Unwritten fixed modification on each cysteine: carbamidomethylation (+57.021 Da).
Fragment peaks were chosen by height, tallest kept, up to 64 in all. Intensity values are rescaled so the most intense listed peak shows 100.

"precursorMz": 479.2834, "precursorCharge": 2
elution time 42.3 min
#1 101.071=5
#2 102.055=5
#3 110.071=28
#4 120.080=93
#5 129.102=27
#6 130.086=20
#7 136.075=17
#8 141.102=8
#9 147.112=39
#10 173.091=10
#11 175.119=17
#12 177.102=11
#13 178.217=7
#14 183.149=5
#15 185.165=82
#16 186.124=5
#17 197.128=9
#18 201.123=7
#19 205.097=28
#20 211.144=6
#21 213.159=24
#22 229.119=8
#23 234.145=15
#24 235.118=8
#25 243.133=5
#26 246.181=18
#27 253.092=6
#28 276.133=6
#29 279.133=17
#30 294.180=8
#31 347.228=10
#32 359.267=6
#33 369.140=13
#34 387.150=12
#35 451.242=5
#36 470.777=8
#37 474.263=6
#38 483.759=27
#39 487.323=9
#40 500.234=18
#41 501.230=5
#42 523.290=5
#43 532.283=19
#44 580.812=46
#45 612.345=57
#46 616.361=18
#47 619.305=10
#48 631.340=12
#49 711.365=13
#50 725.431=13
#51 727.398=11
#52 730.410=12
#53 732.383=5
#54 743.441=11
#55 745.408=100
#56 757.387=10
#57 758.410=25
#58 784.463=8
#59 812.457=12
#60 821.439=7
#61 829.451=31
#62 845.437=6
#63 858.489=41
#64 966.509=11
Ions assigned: 147.112 -> y(1)+ +K, 246.181 -> y(2)+ +V, 359.267 -> y(3)+ +L, 487.323 -> y(4)+ +Q, 616.361 -> y(5)+ +E, 745.408 -> y(6)+ +E, 858.489 -> y(7)+ +L, 213.159 -> b(2)+ +VL, 129.102 -> y(1)-H2O+, 130.086 -> y(1)-NH3+, 727.398 -> y(6)-H2O+, 185.165 -> a(2)+, 369.140 -> internal-EEQ-H2O, 387.150 -> internal-EEQ, 500.234 -> internal-LEEQ, 101.071 -> Imm-Q, 102.055 -> Imm-E
Candidates:
#1 VLEEQLVK (almost certain)
Chemical formula: C43H76N10O14 | Calculated monoisotopic mass: 956.5542 Da | Precursor error: -2.1 ppm | Cleavages seen: 7 of 7 | Protein: Alpha-(1,6)-fucosyltransferase (FUT8, Q9BYC5) | Protein positions: 85-92
Looks chimeric with: FGAPPHAGGGIGLER, 3+, precursor 479.25. Ions: 175.119 -> y(1)+, 205.097 -> b(2)+, 276.133 -> b(3)+, 474.263 -> y(4)+, 758.410 -> y(8)+, 829.451 -> y(9)+, 966.509 -> y(10)+

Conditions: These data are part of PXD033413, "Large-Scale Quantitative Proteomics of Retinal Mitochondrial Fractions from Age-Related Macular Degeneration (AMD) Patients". Sample species: Homo sapiens. Experimental condition: material: retinal pigment epithelium, organelle-enriched fraction; clinical group: early AMD (Minnesota Grading System stage 2). Proteins were cut into peptides with trypsin. The mass spectrometer was Orbitrap Fusion Lumos.